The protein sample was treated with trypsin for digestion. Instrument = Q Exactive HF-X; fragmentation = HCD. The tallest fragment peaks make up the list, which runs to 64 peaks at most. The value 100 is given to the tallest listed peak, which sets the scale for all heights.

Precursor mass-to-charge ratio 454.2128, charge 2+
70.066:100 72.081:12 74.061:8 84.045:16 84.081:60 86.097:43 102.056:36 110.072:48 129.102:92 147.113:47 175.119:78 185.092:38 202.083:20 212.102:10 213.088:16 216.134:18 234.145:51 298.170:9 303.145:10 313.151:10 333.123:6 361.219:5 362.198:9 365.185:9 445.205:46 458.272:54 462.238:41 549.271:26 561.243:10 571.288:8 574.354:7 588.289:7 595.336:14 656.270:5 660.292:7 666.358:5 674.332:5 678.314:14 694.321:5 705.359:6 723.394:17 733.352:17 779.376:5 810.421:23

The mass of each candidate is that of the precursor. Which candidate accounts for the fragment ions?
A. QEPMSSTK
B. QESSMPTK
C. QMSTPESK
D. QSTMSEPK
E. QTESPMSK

QTESPMSK, listed as E. Matched b and y ions stand at 2 for A, 2 for B, 3 for C, 2 for D and 6 for E.

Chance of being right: 99%
Identified fragments:
70.07 P immonium
74.06 T immonium
84.05 E-H2O immonium
84.08 K-NH3 immonium
102.06 E immonium
129.10 y1-H2O
147.11 y1
212.10 b2-H2O
213.09 b2-NH3
216.13 y2-H2O
234.15 y2
365.19 y3
445.21 parent-H2O++
462.24 y4
549.27 y5
656.27 b6-H2O
678.31 y6